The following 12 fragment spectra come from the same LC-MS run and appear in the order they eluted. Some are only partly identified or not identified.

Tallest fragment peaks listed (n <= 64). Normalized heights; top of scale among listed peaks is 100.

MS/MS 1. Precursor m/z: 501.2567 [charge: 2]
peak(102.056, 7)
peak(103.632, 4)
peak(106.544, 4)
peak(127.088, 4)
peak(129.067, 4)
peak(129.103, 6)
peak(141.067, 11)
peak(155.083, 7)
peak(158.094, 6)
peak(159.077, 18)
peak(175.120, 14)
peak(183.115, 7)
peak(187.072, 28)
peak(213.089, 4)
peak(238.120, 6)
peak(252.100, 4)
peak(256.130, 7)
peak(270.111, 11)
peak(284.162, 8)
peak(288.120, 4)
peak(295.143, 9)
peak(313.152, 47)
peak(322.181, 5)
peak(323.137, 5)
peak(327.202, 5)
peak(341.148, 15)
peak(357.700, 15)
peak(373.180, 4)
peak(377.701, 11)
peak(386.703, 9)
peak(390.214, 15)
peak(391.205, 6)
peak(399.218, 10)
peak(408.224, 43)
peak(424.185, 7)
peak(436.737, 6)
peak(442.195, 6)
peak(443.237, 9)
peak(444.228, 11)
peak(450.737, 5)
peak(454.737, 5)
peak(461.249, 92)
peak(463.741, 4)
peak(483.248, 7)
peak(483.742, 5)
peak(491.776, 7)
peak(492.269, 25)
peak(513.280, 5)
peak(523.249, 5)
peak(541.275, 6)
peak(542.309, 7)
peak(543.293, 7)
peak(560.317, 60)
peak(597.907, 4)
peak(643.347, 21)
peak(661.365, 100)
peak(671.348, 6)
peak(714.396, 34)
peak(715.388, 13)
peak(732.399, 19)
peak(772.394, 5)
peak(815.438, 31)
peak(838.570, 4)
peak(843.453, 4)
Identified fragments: 175.120 [y1 +R] | 390.214 [y3 +NT] | 461.249 [y4 +A] | 560.317 [y5 +V] | 661.365 [y6 +T] | 732.399 [y7 +A] | 815.438 [y8 +T(-18.01)] | 408.224 [y8(2+)] | 187.072 [b2 +GE] | 270.111 [b3 +T(-18.01)] | 341.148 [b4 +A] | 442.195 [b5 +T] | 158.094 [y1-17] | 373.180 [y3-17] | 443.237 [y4-18] | 444.228 [y4-17] | 542.309 [y5-18] | 543.293 [y5-17] | 643.347 [y6-18] | 322.181 [y6-18(2+)] | 714.396 [y7-18] | 357.700 [y7-18(2+)] | 399.218 [y8-18(2+)] | 463.741 [y9-18(2+)] | 252.100 [b3-18] | 323.137 [b4-18] | 424.185 [b5-18] | 523.249 [b6-18] | 159.077 [a2] | 313.152 [a4] | 127.088 [internal-T(-18.01)A-28] | 155.083 [internal-T(-18.01)A] | 213.089 [internal-ET(-18.01)] | 238.120 [internal-T(-18.01)AT-18] | 256.130 [internal-T(-18.01)AT] | 102.056 [imm(E)]
Possible identities: {"GET(-18.01)ATVANTR": 0.85}
Elemental formula: C40H68N14O16

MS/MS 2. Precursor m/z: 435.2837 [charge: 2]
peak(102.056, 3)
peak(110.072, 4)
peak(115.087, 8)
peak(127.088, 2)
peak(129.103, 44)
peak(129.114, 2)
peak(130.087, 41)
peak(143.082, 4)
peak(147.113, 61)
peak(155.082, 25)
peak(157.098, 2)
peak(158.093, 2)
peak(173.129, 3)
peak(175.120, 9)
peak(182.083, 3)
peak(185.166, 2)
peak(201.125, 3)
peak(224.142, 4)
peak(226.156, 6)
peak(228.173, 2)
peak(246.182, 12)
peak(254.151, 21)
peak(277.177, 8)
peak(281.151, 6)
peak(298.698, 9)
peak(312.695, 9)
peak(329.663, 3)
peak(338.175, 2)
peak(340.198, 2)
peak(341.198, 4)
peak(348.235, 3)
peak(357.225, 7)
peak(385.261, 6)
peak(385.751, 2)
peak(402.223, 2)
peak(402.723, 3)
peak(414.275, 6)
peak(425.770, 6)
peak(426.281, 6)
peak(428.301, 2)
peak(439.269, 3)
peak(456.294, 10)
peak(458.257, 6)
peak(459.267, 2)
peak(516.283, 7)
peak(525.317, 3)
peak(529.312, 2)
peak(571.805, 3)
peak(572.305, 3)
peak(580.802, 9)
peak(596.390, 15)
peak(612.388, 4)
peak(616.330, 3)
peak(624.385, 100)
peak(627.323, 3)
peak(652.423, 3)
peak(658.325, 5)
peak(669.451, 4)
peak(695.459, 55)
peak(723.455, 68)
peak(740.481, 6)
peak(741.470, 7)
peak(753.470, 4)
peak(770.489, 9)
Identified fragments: 147.113 [y1 +K] | 246.182 [y2 +V] | 414.275 [y4 +PA] | 669.451 [y6 +RV] | 770.489 [y7 +T] | 385.751 [y7(2+)] | 201.125 [b2 +VT] | 357.225 [b3 +R] | 456.294 [b4 +V] | 277.177 [b5(2+) +P] | 624.385 [b6 +A] | 312.695 [b6(2+)] | 723.455 [b7 +V] | 129.103 [y1-18] | 130.087 [y1-17] | 228.173 [y2-18] | 652.423 [y6-17] | 753.470 [y7-17] | 340.198 [b3-17] | 439.269 [b4-17] | 173.129 [a2] | 428.301 [a4] | 596.390 [a6] | 695.459 [a7] | 426.281 [precursor-18(2+)] | 129.114 [imm(R)]
Possible identities: {"VTRVPAVK": 0.99}
Elemental formula: C39H72N12O10

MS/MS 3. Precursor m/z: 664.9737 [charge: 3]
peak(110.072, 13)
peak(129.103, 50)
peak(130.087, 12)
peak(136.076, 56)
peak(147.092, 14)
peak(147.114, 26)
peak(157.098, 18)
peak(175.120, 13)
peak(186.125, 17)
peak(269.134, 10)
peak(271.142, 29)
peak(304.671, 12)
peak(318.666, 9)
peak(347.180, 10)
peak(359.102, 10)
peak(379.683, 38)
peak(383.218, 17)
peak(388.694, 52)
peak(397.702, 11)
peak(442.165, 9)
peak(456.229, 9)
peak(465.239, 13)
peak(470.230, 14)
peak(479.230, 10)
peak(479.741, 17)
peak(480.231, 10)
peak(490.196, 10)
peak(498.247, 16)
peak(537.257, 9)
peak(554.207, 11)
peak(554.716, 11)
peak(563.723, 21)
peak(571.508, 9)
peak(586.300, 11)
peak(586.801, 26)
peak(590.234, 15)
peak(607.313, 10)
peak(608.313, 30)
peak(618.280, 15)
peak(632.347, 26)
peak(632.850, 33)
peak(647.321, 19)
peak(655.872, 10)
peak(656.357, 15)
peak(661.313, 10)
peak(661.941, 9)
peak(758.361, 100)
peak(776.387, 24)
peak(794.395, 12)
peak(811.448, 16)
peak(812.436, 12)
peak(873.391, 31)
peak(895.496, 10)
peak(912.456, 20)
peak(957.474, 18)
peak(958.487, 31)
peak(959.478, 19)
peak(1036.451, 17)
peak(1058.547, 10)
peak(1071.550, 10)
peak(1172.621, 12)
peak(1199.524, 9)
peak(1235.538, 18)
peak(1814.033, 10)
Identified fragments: 175.120 [y1 +R] | 383.218 [y3 +AH] | 498.247 [y4 +D] | 661.313 [y5 +Y] | 758.361 [y6 +P] | 379.683 [y6(2+)] | 873.391 [y7 +D] | 1036.451 [y8 +Y] | 1199.524 [y9 +Y] | 480.231 [b4] | 537.257 [b5 +G] | 269.134 [b5(2+)] | 318.666 [b6(2+) +V] | 347.180 [b7(2+) +G] | 794.395 [b8 +T] | 397.702 [b8(2+)] | 957.474 [b9 +Y] | 479.230 [b9(2+)] | 1235.538 [b11 +YD] | 618.280 [b11(2+)] | 776.387 [b8-18] | 388.694 [b8-18(2+)] | 470.230 [b9-18(2+)] | 129.103 [internal-GV-28] | 157.098 [internal-GV] | 442.165 [internal-YYD] | 110.072 [imm(H)] | 136.076 [imm(Y)]
Possible identities: {"RDHAGVGTYYDPYDAHR": 0.99}
Elemental formula: C87H121N27O28

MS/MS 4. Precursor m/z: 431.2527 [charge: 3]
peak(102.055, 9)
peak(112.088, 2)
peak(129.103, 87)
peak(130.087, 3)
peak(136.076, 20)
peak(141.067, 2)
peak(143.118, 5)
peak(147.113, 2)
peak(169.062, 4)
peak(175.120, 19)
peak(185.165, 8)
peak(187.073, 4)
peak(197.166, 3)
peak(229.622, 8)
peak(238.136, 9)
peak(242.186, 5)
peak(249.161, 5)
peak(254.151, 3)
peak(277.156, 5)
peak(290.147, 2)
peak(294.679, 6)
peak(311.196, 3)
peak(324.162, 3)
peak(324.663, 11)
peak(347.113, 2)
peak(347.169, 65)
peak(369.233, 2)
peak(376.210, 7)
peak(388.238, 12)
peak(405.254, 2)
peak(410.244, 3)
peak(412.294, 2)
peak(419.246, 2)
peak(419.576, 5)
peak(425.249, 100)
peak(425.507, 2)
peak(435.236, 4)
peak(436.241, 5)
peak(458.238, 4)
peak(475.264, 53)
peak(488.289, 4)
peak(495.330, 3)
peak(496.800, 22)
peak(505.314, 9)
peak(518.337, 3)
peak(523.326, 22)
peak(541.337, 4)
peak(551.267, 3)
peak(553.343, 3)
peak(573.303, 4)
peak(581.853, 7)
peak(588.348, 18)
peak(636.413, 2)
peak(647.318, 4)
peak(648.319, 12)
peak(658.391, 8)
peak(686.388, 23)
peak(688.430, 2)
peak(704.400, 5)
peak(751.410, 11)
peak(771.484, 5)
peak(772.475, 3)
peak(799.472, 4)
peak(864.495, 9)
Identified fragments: 175.120 [y1 +R] | 290.147 [y2 +D] | 347.169 [y3 +G] | 475.264 [y4 +K] | 238.136 [y4(2+)] | 588.348 [y5 +L] | 294.679 [y5(2+)] | 751.410 [y6 +Y] | 376.210 [y6(2+)] | 864.495 [y7 +L] | 553.343 [y9(2+) +VK(+14.02)] | 369.233 [y9(3+)] | 581.853 [y10(2+) +G] | 388.238 [y10(3+)] | 187.073 [b2 +EG] | 541.337 [b5 +VK(+14.02)L] | 704.400 [b6 +Y] | 458.238 [y4-17] | 229.622 [y4-17(2+)] | 169.062 [b2-18] | 410.244 [b4-18] | 523.326 [b5-18] | 686.388 [b6-18] | 799.472 [b7-18] | 102.055 [a1] | 425.249 [precursor-18(3+)] | 242.186 [internal-VK(+14.02)] | 249.161 [internal-LY-28] | 277.156 [internal-LY] | 405.254 [internal-YLK] | 412.294 [internal-GVK(+14.02)L] | 518.337 [internal-VK(+14.02)LY] | 112.088 [imm(R-17)] | 136.076 [imm(Y)]
Possible identities: {"EGVK(+14.02)LYLKGDR": 0.40}

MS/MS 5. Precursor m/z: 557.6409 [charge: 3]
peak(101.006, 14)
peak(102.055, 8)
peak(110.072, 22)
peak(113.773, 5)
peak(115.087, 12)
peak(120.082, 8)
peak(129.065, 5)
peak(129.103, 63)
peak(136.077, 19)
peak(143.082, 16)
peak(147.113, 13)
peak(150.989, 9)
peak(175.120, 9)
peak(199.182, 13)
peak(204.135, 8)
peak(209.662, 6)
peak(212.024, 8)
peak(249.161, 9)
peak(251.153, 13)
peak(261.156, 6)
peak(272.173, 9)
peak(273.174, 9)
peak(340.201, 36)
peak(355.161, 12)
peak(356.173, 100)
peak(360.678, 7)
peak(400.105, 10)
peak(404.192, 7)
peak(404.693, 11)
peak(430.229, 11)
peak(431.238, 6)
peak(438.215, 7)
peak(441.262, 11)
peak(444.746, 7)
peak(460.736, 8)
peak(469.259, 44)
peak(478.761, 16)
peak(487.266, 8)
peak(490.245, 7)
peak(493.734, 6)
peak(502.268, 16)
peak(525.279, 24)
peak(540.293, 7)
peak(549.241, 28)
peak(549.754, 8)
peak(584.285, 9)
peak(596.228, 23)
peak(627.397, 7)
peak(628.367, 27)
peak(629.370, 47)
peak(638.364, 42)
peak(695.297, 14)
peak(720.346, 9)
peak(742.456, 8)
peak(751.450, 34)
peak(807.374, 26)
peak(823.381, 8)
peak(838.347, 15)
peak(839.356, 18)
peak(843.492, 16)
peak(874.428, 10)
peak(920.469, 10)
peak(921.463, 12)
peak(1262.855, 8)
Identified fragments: 147.113 [y1 +K] | 204.135 [y2 +G] | 430.229 [y4 +PE] | 720.346 [y6 +H(+15.99)H] | 360.678 [y6(2+)] | 807.374 [y7 +S] | 404.192 [y7(2+)] | 920.469 [y8 +I] | 460.736 [y8(2+)] | 525.279 [b5] | 638.364 [b6 +L] | 751.450 [b7 +I] | 129.103 [y1-18] | 102.055 [imm(E)] | 110.072 [imm(H)]
Possible identities: {"GRPVDLIISH(+15.99)HPEGK": 0.35, "GRPVDLIISHH(+15.99)PEGK": 0.35}

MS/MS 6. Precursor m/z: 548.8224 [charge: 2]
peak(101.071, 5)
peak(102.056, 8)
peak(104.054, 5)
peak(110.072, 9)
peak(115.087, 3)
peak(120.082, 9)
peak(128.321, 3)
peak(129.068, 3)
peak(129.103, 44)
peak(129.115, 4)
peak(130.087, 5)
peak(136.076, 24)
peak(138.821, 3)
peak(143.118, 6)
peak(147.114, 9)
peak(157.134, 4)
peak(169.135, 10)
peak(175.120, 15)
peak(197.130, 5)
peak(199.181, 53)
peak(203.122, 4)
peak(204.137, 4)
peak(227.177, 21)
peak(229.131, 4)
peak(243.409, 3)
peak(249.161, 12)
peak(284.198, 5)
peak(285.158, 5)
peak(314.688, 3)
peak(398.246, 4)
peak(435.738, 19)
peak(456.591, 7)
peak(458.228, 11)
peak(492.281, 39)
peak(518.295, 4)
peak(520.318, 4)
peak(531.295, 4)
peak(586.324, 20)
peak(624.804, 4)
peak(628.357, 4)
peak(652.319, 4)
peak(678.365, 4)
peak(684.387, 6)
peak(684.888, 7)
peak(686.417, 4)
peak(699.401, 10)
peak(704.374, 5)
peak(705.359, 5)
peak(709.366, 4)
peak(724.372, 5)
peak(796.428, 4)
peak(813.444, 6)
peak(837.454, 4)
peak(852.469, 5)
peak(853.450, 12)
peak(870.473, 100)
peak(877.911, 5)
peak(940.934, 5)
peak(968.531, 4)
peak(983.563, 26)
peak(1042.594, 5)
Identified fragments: 147.114 [y1 +K] | 458.228 [y4 +VD(-18.01)D] | 586.324 [y5 +K] | 699.401 [y6 +L] | 813.444 [y7 +N] | 870.473 [y8 +G] | 435.738 [y8(2+)] | 983.563 [y9 +L] | 492.281 [y9(2+)] | 227.177 [b2 +IL] | 284.198 [b3 +G] | 398.246 [b4 +N] | 129.103 [y1-18] | 130.087 [y1-17] | 796.428 [y7-17] | 852.469 [y8-18] | 853.450 [y8-17] | 199.181 [a2] | 285.158 [internal-LGN]
Possible identities: {"ILGNLKVD(-18.01)DK": 0.45, "ILGNLKVDD(-18.01)K": 0.45}

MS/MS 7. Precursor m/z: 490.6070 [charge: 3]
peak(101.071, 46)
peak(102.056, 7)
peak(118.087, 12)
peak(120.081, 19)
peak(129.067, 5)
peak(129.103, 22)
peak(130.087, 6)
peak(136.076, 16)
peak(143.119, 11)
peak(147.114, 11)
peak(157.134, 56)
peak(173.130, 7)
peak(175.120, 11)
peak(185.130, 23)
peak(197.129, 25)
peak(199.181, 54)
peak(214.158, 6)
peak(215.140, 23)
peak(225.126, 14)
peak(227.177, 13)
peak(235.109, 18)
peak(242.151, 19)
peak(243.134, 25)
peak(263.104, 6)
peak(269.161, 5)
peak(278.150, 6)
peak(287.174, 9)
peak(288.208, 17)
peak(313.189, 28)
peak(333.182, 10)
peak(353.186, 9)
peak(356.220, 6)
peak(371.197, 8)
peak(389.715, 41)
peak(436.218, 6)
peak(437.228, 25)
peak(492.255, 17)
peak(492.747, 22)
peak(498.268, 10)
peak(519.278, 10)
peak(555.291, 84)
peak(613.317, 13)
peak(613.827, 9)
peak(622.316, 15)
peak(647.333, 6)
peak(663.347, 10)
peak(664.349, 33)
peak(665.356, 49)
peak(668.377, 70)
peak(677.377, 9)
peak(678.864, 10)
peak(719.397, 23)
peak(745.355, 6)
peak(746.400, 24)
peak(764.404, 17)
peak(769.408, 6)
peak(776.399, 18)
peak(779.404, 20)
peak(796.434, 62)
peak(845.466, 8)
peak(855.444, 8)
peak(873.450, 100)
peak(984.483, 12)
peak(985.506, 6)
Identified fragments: 147.114 [y1 +K] | 436.218 [y3 +W(+15.99)S] | 776.399 [y6 +PKD] | 873.450 [y7 +P] | 437.228 [y7(2+)] | 622.316 [y10(2+) +EIQ] | 678.864 [y11(2+) +L] | 227.177 [b2 +LL] | 356.220 [b3 +E] | 129.103 [y1-18] | 130.087 [y1-17] | 855.444 [y7-18] | 984.483 [y8-17] | 492.255 [y8-18(2+)] | 492.747 [y8-17(2+)] | 613.317 [y10-18(2+)] | 677.377 [b6-17] | 199.181 [a2] | 353.186 [internal-EIQ-18] | 371.197 [internal-EIQ] | 101.071 [imm(Q)] | 102.056 [imm(E)]
Possible identities: {"LLEIQPPKDW(+15.99)SK": 0.65, "LLEIQPP(+15.99)KDWSK": 0.10}

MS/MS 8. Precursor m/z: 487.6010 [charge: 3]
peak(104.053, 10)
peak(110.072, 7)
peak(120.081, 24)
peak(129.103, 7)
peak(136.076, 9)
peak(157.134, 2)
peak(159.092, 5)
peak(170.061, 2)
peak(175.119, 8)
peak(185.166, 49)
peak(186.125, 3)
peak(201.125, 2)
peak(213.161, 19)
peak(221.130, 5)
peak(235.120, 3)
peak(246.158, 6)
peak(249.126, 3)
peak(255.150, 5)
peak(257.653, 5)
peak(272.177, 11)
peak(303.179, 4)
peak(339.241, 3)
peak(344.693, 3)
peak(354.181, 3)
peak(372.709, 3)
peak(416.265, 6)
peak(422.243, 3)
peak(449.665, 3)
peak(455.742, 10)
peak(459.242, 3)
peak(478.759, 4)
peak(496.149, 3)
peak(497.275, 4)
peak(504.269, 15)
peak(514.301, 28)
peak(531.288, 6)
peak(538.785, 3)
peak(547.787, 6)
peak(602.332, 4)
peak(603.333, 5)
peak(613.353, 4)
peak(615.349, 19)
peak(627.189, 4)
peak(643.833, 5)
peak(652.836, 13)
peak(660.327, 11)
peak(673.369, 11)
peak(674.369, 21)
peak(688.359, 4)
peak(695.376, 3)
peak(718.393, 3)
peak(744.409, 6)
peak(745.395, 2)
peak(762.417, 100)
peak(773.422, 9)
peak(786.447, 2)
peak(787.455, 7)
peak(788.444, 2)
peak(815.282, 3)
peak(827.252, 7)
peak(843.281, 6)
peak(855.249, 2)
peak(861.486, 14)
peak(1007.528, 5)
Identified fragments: 175.119 [y1 +R] | 303.179 [y3 +AG] | 416.265 [y4 +L] | 531.288 [y5 +D] | 660.327 [y6 +E] | 773.422 [y7 +L] | 455.742 [y8(2+) +H] | 1007.528 [y9 +P] | 504.269 [y9(2+)] | 547.787 [y10(2+) +S] | 695.376 [y13(2+) +LS(-18.01)L] | 344.693 [b7(2+)] | 643.833 [b13(2+)] | 538.785 [y10-18(2+)] | 157.134 [a2] | 110.072 [imm(H)]
Possible identities: {"ALS(-18.01)LSPHLEDLAGR": 0.65, "ALSLS(-18.01)PHLEDLAGR": 0.20}

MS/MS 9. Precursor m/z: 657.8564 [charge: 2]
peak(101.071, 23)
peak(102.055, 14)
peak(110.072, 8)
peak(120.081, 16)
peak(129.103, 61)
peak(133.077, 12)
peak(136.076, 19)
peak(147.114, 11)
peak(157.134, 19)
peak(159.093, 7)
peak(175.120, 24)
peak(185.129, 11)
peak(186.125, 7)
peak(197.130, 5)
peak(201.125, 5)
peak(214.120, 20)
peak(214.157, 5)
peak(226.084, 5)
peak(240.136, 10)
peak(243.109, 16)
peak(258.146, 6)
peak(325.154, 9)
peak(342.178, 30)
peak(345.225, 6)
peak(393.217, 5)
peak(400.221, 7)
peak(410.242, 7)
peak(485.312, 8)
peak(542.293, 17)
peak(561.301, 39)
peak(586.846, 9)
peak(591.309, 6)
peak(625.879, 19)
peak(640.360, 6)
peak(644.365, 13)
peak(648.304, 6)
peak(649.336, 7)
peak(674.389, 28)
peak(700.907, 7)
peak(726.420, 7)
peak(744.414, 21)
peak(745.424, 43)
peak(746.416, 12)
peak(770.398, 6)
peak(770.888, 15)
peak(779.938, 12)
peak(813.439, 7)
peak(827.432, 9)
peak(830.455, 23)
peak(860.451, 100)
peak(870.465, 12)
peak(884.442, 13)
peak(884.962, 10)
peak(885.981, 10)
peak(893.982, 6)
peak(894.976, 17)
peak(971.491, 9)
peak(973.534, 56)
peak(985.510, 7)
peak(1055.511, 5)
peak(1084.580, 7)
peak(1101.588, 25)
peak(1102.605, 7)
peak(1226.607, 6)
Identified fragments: 175.120 [y1 +R] | 345.225 [y3 +AV] | 561.301 [y5 +SE] | 674.389 [y6 +L] | 745.424 [y7 +A] | 860.451 [y8 +N(+0.98)] | 973.534 [y9 +L] | 1101.588 [y10 +Q] | 214.120 [b2 +VN] | 342.178 [b3 +Q] | 1084.580 [y10-17] | 542.293 [y10-18(2+)] | 325.154 [b3-17] | 186.125 [a2] | 649.336 [precursor-17(2+)] | 157.134 [internal-AL-28] | 185.129 [internal-AL] | 201.125 [internal-LS] | 243.109 [internal-NQ] | 101.071 [imm(Q)] | 102.055 [imm(E)]
Possible identities: {"VNQLN(+0.98)ALSEAVR": 0.99}
Elemental formula: C55H95N17O20

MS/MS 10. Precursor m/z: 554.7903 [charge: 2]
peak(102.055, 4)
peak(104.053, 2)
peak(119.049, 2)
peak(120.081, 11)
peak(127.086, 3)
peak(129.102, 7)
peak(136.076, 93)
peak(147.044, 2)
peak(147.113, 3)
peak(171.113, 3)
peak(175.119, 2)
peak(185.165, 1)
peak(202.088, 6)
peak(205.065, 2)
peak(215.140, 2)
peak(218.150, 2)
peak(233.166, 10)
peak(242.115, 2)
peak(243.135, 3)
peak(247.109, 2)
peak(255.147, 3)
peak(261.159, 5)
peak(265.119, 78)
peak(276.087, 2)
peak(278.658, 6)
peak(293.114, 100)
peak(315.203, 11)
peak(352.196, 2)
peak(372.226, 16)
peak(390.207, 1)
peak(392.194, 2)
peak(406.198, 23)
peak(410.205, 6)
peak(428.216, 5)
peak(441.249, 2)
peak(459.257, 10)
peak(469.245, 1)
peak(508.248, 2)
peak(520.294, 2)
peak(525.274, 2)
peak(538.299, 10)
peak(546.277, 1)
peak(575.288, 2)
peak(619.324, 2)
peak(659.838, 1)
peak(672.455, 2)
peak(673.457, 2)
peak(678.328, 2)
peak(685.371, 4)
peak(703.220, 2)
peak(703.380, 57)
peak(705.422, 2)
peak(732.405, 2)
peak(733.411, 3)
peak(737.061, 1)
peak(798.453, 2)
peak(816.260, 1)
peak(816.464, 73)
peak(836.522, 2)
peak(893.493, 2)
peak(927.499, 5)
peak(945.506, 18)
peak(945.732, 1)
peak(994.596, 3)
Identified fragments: 147.113 [y1 +K] | 218.150 [y2 +A] | 315.203 [y3 +P] | 372.226 [y4 +G] | 459.257 [y5 +S] | 278.658 [y6(2+) +P] | 703.380 [y7 +F] | 352.196 [y7(2+)] | 816.464 [y8 +L] | 945.506 [y9 +E] | 293.114 [b2 +YE] | 406.198 [b3 +L] | 129.102 [y1-18] | 441.249 [y5-18] | 538.299 [y6-18] | 685.371 [y7-18] | 798.453 [y8-18] | 927.499 [y9-18] | 265.119 [a2] | 546.277 [precursor-17(2+)] | 215.140 [internal-EL-28] | 233.166 [internal-LF-28] | 242.115 [internal-PSG] | 243.135 [internal-EL] | 261.159 [internal-LF] | 390.207 [internal-ELF] | 410.205 [internal-PSGPA] | 102.055 [imm(E)] | 120.081 [imm(F)] | 136.076 [imm(Y)]
Possible identities: {"YELFPSGPAK": 0.99}
Elemental formula: C53H77N11O15

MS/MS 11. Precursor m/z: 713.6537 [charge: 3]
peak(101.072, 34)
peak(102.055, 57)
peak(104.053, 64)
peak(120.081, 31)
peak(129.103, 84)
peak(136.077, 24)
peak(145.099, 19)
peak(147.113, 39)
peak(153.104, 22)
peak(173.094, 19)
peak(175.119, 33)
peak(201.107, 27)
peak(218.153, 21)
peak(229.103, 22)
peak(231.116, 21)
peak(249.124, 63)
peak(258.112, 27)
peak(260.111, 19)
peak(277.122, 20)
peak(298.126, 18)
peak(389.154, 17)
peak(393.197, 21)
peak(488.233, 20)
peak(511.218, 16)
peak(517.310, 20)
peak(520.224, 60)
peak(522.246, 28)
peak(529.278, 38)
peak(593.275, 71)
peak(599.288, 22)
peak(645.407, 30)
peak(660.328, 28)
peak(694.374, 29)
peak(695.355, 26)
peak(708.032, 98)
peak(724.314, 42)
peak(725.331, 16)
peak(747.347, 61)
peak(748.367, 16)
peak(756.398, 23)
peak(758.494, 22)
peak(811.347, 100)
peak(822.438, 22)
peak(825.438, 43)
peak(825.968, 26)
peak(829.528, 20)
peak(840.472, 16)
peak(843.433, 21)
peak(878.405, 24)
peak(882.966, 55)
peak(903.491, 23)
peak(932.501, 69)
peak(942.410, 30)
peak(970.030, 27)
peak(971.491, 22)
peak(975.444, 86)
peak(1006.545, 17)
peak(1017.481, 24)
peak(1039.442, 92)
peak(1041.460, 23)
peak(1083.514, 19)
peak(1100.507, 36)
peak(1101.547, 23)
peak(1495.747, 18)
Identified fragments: 175.119 [y1 +R] | 393.197 [y3 +AM(+15.99)] | 593.275 [y5 +AE] | 724.314 [y6 +M] | 811.347 [y7 +S] | 1039.442 [y9 +PM] | 520.224 [y9(2+)] | 173.094 [b2 +TA] | 599.288 [b7] | 1100.507 [b11] | 529.278 [y5-64] | 747.347 [y7-64] | 975.444 [y9-64] | 511.218 [y9-18(2+)] | 145.099 [a2] | 101.072 [imm(Q)] | 102.055 [imm(E)] | 104.053 [imm(M)]
Possible identities: {"TAGPGNTLMQEPMSMAEAM(+15.99)R": 0.90}
Elemental formula: C85H143N25O31S4

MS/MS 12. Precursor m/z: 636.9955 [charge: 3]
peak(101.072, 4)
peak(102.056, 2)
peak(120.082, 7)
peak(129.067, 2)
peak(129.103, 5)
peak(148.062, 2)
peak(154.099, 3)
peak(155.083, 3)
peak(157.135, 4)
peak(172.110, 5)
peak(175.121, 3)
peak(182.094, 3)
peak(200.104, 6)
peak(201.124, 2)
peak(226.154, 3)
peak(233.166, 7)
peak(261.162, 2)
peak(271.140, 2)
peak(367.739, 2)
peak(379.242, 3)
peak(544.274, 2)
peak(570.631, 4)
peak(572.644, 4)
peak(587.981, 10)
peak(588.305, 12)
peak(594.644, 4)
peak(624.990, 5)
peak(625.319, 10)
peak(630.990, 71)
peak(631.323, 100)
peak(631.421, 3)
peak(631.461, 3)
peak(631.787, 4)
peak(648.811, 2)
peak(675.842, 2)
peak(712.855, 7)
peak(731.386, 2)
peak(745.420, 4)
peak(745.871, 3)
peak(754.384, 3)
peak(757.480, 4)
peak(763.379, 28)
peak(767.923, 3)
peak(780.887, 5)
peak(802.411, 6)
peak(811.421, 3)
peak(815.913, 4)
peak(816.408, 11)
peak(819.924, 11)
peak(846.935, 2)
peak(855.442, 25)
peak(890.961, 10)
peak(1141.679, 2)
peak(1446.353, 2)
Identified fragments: 148.062 [y1 +E] | 588.305 [y7] | 712.855 [y14(2+)] | 763.379 [y15(2+) +T] | 819.924 [y16(2+) +I] | 855.442 [y17(2+) +A] | 570.631 [y17(3+)] | 890.961 [y18(2+) +A] | 200.104 [b2 +QA] | 271.140 [b3 +A] | 754.384 [y15-18(2+)] | 811.421 [y16-17(2+)] | 846.935 [y17-17(2+)] | 182.094 [b2-18] | 780.887 [b16-17(2+)] | 815.913 [b17-18(2+)] | 816.408 [b17-17(2+)] | 101.072 [a1] | 172.110 [a2] | 630.990 [precursor-18(3+)] | 631.323 [precursor-17(3+)] | 129.067 [internal-GA] | 201.124 [internal-IS] | 102.056 [imm(E)]
Possible identities: {"QAAITKEISEIVGGAAALE plus a calcium ion in place of two protons (+37.947 Da), site not determined": 0.40}

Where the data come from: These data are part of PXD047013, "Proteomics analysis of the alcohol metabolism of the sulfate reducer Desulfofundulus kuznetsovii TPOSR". Source species: Desulfofundulus sp. TPOSR. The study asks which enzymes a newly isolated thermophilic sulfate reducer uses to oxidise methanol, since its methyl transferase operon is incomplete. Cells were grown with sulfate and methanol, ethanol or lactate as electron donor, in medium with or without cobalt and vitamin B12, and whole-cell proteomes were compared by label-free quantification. Cell pellets sonicated in Tris-HCl, reduced (DTT), denatured (urea), alkylated (acrylamide), protein aggregation capture on magnetic beads, trypsin digestion, C8 cleanup; nanoLC C18 50 min gradient, Orbitrap Exploris 480 MS/MS, label-free quantification. Sample conditions: strain: TPOSR (DSM 110707); genome: GCF_011393055.1; material: cells; treatment: lactate (20 mM) as electron donor; time: mid-exponential phase. Digested with trypsin. The instrument was Orbitrap Exploris 480, and the fragmentation method was HCD.